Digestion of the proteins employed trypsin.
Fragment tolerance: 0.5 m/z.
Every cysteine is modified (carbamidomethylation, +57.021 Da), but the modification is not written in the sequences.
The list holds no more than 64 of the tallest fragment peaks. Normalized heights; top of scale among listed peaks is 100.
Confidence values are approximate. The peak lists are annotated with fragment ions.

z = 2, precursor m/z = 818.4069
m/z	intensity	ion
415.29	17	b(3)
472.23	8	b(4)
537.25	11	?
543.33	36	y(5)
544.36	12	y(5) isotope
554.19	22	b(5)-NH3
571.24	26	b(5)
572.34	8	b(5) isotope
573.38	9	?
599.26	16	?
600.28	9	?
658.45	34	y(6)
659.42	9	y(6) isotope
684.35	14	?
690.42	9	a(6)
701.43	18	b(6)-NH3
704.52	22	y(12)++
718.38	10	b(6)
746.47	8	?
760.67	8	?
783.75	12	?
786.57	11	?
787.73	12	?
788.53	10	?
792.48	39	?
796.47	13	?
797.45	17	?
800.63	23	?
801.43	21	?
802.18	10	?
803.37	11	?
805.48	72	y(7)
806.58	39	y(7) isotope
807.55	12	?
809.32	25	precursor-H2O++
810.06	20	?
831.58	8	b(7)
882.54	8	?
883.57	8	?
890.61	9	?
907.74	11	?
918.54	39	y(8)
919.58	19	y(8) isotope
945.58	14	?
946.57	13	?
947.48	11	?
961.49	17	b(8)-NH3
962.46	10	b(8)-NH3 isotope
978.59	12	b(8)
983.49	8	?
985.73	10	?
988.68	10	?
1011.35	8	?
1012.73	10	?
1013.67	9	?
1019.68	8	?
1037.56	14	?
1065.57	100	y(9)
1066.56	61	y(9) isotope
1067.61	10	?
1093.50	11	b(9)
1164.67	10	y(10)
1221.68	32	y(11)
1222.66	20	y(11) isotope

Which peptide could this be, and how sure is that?
NNWGVFIFDPDLAK (good, 90%)

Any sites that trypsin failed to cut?
No, none.

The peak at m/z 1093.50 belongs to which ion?
mz=1093.50; ion=b(9); description=the first 9 residues (NNWGVFIFD), charge 1+